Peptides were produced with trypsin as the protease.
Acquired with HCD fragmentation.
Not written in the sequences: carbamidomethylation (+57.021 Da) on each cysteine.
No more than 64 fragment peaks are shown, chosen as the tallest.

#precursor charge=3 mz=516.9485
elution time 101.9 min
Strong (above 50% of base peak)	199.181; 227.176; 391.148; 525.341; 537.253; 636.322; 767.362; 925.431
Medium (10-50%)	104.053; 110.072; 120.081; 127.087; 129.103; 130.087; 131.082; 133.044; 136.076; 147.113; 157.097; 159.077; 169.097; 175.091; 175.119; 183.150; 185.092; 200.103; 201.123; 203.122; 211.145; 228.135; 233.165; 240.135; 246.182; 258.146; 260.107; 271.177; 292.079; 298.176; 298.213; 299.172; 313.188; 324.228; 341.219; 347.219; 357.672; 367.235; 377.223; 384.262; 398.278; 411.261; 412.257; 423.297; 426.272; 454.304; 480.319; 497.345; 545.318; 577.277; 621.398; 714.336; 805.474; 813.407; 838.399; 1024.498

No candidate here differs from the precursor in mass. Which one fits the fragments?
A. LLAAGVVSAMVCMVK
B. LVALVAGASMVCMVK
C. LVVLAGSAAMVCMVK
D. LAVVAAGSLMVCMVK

It's A: LLAAGVVSAMVCMVK.

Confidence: very strong
Interpreted peaks:
147.113,y1
246.182,y2
377.223,y3
537.253,y4
636.322,y5
767.362,y6
838.399,y7
925.431,y8
1024.498,y9
227.176,b2
298.213,b3
426.272,b5
525.341,b6
129.103,y1-18
130.087,y1-17
199.181,a2
398.278,a5
497.345,a6
131.082,int SA-28
157.097,int GV
159.077,int SA
200.103,int AAG
228.135,int AGV
240.135,int VSA-18
258.146,int VSA
260.107,int VC
292.079,int CM
299.172,int AAGV
313.188,int LAAG
391.148,int MVC
104.053,Imm-M
133.044,Imm-C(cam)